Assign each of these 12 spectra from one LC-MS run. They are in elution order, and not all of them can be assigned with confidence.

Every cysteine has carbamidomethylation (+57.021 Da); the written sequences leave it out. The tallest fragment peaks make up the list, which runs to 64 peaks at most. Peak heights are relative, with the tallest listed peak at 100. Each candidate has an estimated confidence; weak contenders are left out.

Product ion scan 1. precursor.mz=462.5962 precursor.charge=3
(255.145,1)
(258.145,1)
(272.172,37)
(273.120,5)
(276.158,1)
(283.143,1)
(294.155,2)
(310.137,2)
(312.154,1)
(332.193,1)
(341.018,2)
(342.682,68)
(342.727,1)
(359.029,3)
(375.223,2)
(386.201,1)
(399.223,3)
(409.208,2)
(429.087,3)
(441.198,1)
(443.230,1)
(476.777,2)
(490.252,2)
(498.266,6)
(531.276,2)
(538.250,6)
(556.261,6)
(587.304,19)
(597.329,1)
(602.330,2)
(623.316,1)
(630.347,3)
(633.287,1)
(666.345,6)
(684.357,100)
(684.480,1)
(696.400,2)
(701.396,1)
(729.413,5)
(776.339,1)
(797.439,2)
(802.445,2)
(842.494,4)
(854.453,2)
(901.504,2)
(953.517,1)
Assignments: y2 = 272.172, y5 = 602.330, y6 = 701.396, y7 = 802.445, y8 = 901.504, b3 = 273.120, b4 = 386.201, y2-NH3 = 255.145, y4-NH3 = 498.266, y6-NH3 = 684.357, y6-NH3++ = 342.682, b9-NH3 = 854.453, b12-H2O++ = 597.329
First choice: SGQIVVTVSKDPR - secure
Likely interfering peptide: AGLPPDVEK (2+, m/z 463.25): y2 = 276.158, y3 = 375.223, y4 = 490.252, y5 = 587.304, y7 = 797.439

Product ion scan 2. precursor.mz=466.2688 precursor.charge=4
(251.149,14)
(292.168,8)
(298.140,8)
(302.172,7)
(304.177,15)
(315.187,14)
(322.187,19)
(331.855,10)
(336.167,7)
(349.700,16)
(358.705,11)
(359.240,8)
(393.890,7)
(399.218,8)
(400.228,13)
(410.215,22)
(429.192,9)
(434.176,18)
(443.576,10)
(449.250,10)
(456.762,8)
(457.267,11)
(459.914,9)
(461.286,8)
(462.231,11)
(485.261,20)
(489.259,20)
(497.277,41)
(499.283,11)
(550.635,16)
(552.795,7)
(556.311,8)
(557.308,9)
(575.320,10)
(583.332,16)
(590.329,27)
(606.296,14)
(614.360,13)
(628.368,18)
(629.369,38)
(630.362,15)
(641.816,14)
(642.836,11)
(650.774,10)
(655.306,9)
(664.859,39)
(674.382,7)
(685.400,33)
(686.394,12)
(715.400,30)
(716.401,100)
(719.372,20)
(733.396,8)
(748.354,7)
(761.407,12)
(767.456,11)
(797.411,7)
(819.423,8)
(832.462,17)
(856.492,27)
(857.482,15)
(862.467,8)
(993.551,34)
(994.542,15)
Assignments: y3 = 359.240, y5 = 583.332, y5++ = 292.168, y7 = 767.456, y9 = 993.551, y9++ = 497.277, y9+++ = 331.855, y12++ = 664.859, y12+++ = 443.576, y13++ = 733.396, y13+++ = 489.259, y15+++ = 550.635, int. PEA = 298.140, int. ALH = 322.187, int. HPT = 336.167, int. LHPT = 449.250
First choice: LVALHPTHPEALSHLAR - probable

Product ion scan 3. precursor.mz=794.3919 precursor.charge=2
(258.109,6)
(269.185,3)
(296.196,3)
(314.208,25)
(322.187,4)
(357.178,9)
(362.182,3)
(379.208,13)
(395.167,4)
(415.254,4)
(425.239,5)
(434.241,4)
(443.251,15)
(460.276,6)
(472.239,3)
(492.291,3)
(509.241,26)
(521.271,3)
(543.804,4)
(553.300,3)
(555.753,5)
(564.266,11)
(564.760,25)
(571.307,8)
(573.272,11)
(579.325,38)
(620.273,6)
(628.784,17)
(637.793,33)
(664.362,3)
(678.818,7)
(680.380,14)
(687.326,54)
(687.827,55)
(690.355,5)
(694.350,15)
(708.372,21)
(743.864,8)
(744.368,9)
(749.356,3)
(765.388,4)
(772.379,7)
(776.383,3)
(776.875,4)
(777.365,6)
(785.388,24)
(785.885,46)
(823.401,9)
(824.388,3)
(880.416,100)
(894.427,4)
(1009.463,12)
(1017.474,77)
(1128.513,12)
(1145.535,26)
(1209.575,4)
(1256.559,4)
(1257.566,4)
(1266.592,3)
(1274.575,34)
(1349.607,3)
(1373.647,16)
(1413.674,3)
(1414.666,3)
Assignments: y2 = 322.187, y3 = 379.208, y4 = 492.291, y5 = 579.325, y6 = 694.350, y7 = 823.401, y8 = 880.416, y9 = 1017.474, y9++ = 509.241, y10 = 1145.535, y10++ = 573.272, y11 = 1274.575, y11++ = 637.793, y12 = 1373.647, y12++ = 687.326, y13++ = 743.864, b3 = 314.208, b4 = 443.251, b5 = 571.307, b6 = 708.372, b7 = 765.388, b8 = 894.427, b9 = 1009.463, b11 = 1209.575, b12 = 1266.592, b13 = 1413.674, y3-NH3 = 362.182, y10-NH3 = 1128.513, y10-H2O++ = 564.266, y10-NH3++ = 564.760, y11-H2O = 1256.559, y11-H2O++ = 628.784, y12-NH3++ = 678.818, b3-H2O = 296.196, b4-H2O = 425.239, b5-H2O = 553.300, b6-H2O = 690.355, a4 = 415.254, parent-H2O++ = 785.388, parent-NH3++ = 785.885, int. EQ = 258.109, int. VEQ = 357.178, int. EQH = 395.167, y12++ isotope = 687.827, y13++ isotope = 744.368, y11-H2O isotope = 1257.566, b13 isotope = 1414.666
First choice: TLVEQHGEDSLGFR - secure

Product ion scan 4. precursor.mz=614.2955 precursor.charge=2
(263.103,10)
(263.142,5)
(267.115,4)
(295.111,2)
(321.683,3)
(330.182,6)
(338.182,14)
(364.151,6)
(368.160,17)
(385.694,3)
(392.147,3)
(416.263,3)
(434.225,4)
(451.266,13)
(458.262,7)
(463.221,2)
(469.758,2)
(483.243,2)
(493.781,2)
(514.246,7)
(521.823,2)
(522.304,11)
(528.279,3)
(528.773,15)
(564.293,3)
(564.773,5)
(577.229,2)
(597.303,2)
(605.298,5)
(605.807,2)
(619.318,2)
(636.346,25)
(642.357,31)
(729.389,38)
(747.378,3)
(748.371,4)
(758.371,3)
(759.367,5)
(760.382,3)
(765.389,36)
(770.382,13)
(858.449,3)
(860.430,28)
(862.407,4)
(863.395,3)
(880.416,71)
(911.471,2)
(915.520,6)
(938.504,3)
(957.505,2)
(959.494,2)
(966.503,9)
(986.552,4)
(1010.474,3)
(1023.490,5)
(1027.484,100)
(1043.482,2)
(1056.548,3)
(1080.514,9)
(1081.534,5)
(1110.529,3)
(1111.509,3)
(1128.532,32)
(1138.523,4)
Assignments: y3 = 416.263, y5 = 642.357, y5++ = 321.683, y6 = 729.389, y7 = 860.430, y8 = 1023.490, y9 = 1080.514, b3 = 368.160, y4-NH3 = 528.279
First choice: FGYMSPEQIR - secure
Likely interfering peptide: VTFDENALYR (2+, m/z 614.30): y2 = 338.182, y3 = 451.266, b4 = 463.221, y4 = 522.304, y5 = 636.346, y6 = 765.389, y7 = 880.416, y8 = 1027.484, y9 = 1128.532

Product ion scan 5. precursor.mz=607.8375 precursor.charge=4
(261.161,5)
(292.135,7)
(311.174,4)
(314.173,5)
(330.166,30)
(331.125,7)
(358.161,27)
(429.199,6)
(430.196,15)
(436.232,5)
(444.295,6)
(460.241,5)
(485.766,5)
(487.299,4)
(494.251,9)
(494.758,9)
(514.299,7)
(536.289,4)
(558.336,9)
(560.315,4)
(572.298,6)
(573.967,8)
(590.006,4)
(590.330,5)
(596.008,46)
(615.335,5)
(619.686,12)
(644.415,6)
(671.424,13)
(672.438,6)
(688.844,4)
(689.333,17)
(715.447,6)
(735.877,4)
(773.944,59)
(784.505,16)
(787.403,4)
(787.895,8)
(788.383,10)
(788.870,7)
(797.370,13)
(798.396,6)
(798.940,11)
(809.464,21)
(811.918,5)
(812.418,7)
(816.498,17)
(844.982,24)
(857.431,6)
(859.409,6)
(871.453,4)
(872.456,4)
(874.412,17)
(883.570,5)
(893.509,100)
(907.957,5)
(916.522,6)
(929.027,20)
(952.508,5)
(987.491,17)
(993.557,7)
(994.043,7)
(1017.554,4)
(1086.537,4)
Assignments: y4 = 444.295, y6 = 644.415, y7 = 715.447, y8 = 816.498, y15++ = 773.944, y16++ = 809.464, y17++ = 844.982, y18++ = 893.509, y18+++ = 596.008, y19++ = 929.027, y19+++ = 619.686, y20++ = 993.557, b3 = 330.166, b5 = 572.298, int. APAA = 311.174, int. LEA = 314.173, int. DLE = 358.161, int. DLEA = 429.199
First choice: TLDLEAPAAPGRPSHVTASIGLVR - probable

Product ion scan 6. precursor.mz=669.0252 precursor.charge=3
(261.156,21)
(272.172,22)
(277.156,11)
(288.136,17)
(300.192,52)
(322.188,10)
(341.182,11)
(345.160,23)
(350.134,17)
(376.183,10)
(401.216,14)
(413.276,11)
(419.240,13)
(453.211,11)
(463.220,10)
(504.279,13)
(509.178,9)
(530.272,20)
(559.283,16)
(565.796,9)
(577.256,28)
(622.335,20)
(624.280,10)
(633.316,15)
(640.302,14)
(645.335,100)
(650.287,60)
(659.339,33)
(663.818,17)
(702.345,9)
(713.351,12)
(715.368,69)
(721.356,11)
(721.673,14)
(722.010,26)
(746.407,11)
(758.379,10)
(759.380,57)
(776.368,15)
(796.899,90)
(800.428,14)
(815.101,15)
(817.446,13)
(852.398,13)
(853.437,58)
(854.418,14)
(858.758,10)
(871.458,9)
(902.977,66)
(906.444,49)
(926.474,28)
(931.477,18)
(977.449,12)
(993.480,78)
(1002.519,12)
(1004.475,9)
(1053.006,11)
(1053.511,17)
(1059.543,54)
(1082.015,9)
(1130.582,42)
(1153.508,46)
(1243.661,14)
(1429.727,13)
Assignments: y3 = 261.156, y4 = 376.183, y5 = 504.279, y6 = 633.316, y7 = 746.407, y8 = 817.446, y9 = 931.477, y10 = 1002.519, y11 = 1059.543, y11++ = 530.272, y12 = 1130.582, y12++ = 565.796, y13 = 1243.661, y13++ = 622.335, y15 = 1429.727, y15++ = 715.368, y16++ = 796.899, y17++ = 853.437, y18++ = 902.977, b3 = 300.192, b4 = 413.276, int. LY = 277.156, int. YGE = 350.134, int. LYGE = 463.220
First choice: TVVLYGELAGANALEKDGGK - secure

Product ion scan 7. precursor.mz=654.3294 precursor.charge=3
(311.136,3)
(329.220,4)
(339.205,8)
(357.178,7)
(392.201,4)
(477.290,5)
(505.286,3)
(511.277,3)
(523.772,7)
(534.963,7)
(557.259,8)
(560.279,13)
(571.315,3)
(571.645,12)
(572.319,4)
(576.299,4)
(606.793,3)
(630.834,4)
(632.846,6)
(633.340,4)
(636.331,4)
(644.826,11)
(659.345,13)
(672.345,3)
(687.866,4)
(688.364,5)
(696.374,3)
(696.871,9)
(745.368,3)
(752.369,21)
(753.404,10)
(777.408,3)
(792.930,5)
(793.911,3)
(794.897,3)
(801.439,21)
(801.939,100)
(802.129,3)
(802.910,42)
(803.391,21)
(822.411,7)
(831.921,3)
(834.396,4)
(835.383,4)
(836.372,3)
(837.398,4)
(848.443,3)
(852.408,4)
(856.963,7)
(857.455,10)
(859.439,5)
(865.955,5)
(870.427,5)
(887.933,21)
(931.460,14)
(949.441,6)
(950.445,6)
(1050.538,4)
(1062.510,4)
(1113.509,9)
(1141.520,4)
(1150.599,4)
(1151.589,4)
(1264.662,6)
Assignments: y9++ = 523.772, y11++ = 630.834, y12++ = 659.345, y14++ = 752.369, y16++ = 859.439, y17++ = 887.933, y18++ = 931.460, b4-H2O = 339.205
First choice: VSGLTGEGVDALRDDMLGR - probable

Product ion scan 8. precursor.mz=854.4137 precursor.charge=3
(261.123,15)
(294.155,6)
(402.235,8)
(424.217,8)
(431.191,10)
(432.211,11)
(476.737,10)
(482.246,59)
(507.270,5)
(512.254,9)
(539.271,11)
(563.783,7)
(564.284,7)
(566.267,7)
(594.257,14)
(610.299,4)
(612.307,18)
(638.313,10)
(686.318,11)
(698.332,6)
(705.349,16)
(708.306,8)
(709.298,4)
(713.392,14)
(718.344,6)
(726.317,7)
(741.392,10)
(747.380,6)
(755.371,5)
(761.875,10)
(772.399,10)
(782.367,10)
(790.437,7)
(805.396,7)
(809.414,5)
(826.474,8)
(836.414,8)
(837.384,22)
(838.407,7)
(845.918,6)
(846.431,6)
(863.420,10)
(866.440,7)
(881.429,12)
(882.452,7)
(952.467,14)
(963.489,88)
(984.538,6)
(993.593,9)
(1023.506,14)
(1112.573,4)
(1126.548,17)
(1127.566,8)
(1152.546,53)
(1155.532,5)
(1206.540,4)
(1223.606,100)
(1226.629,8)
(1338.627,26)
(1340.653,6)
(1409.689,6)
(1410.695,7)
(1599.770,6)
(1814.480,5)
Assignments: y8 = 809.414, y9 = 866.440, y10 = 963.489, y10++ = 482.246, y11 = 1126.548, y11++ = 563.783, y12 = 1223.606, y12++ = 612.307, y13 = 1409.689, y13++ = 705.349, y15++ = 805.396, b3 = 294.155, b5 = 507.270, b6 = 638.313, b8 = 782.367, b9 = 881.429, b10 = 952.467, b10++ = 476.737, b11 = 1023.506, b11++ = 512.254, b12 = 1152.546, b13 = 1338.627, b14++ = 718.344, b9-H2O = 863.420, b9-H2O++ = 432.211, int. PY = 261.123, y11++ isotope = 564.284, y13 isotope = 1410.695
First choice: GHVVNMGSVAAEWPYPGGNVYGATK - secure

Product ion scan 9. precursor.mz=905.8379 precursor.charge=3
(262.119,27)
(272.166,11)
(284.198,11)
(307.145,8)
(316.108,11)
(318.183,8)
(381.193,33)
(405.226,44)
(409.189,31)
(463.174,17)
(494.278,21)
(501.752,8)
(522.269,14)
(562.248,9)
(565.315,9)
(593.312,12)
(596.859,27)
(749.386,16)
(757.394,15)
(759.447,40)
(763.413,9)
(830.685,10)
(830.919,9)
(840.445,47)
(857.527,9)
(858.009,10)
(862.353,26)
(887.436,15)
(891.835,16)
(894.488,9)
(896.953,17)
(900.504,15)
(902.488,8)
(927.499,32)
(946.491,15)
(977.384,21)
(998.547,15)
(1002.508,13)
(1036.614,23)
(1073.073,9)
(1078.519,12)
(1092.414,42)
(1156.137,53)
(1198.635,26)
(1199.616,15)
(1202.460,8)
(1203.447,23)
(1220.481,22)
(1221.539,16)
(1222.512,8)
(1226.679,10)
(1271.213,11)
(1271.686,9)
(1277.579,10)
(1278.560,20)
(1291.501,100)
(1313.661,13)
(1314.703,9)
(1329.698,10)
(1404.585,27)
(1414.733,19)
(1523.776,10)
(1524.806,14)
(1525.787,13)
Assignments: y3 = 405.226, y9 = 1002.508, y9++ = 501.752, y11 = 1198.635, y14 = 1523.776, y15++ = 840.445, y17++ = 946.491, b10 = 1036.614, b11++ = 596.859, b14++ = 759.447, b22++ = 1156.137, b24++ = 1271.213, y8-H2O = 887.436, int. LAV = 284.198
First choice: ALSLAVLRPDRPVEPVPSNIADVMR - probable

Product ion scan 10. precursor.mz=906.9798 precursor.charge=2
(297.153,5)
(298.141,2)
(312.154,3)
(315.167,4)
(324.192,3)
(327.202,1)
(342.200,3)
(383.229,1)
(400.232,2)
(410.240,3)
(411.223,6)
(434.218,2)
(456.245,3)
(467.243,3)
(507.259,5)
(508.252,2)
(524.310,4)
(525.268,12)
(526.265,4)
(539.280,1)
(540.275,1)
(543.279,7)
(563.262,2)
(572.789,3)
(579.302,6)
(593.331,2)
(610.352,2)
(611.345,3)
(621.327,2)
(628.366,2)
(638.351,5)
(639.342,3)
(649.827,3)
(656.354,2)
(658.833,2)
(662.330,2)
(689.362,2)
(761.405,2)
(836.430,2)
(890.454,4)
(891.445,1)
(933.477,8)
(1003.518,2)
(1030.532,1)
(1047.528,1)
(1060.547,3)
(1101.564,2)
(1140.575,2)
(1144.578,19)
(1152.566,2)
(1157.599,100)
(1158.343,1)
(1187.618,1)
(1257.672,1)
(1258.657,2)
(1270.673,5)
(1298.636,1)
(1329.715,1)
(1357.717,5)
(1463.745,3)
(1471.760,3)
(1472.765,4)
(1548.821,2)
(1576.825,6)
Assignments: y3 = 434.218, y4 = 563.262, y5 = 662.330, y6 = 761.405, y8 = 1003.518, y9 = 1060.547, y10 = 1157.599, y10++ = 579.302, y11 = 1270.673, y12 = 1357.717, y13 = 1471.760, b3 = 342.200, b4 = 456.245, b5 = 543.279, y10-NH3 = 1140.575, b3-H2O = 324.192, b5-H2O = 525.268, b6-H2O = 638.351, b6-NH3 = 639.342, int. LNS-H2O = 297.153, int. LNS = 315.167, int. VLN = 327.202, y13 isotope = 1472.765
First choice: EVLNSIPGLEVVEMQR - secure
Likely interfering peptide: GYLNRPDLTAQSFLPNPFSTTPGAR (3+, m/z 907.46): y4 = 400.232, y7 = 689.362, y8 = 836.430, y9 = 933.477, b9 = 1030.532, y10 = 1047.528, b10 = 1101.564, y11 = 1144.578

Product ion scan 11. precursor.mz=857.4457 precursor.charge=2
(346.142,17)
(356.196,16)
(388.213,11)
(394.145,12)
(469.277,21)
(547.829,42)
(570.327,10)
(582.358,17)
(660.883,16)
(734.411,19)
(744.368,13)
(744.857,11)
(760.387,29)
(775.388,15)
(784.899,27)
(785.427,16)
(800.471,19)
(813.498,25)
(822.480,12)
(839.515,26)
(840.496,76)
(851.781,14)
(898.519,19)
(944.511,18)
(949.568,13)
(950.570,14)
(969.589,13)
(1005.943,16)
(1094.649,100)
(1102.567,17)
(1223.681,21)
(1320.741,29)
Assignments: y8 = 898.519, y10 = 1094.649, y10++ = 547.829, y11 = 1223.681, y12 = 1320.741, y12++ = 660.883, y13++ = 734.411, b3 = 394.145
First choice: MDFPEPVIDIAIEPK - probable

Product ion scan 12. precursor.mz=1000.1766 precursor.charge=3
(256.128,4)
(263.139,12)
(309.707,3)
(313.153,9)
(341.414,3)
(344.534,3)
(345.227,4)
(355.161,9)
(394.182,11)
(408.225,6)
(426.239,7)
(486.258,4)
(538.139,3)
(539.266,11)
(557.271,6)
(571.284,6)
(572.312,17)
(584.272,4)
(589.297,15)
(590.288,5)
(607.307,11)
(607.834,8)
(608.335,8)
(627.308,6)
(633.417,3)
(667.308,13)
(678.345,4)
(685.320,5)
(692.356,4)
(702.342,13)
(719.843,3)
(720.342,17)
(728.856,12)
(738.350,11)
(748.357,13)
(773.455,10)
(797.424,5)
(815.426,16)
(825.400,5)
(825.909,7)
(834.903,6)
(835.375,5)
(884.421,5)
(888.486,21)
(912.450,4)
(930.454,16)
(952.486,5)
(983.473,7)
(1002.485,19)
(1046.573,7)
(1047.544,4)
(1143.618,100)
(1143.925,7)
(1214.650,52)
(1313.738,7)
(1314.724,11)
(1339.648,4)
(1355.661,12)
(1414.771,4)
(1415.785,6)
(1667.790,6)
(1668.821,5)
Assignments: y5 = 678.345, y7 = 888.486, y9 = 1046.573, y10 = 1143.618, y10++ = 572.312, y11 = 1214.650, y11++ = 607.834, y12 = 1313.738, y13 = 1414.771, b7 = 702.342, b8 = 815.426, b9 = 930.454, b13 = 1355.661, b8-H2O = 797.424, b9-H2O = 912.450, b10-H2O = 983.473, b17-H2O = 1667.790, int. PGT = 256.128, int. PEQ = 355.161, int. PEQTGA = 584.272, y11++ isotope = 608.335, y13 isotope = 1415.785
First choice: APFDGTLIDAPEQTGATVAPGTPLFNLER - uncertain; else APFDGTIIDAPEQTGATVAPGTPLFNLER - uncertain

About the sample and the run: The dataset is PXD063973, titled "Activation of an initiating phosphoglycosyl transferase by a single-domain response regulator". Species of origin: Myxococcus xanthus DK 1622. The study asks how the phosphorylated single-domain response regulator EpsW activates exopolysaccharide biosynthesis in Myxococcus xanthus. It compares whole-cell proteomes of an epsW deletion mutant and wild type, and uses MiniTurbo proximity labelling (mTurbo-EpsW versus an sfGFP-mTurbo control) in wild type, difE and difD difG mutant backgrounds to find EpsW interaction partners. Peptides were produced with trypsin as the protease. The peptide ions were fragmented by HCD; the mass spectrometer was Orbitrap Exploris 480.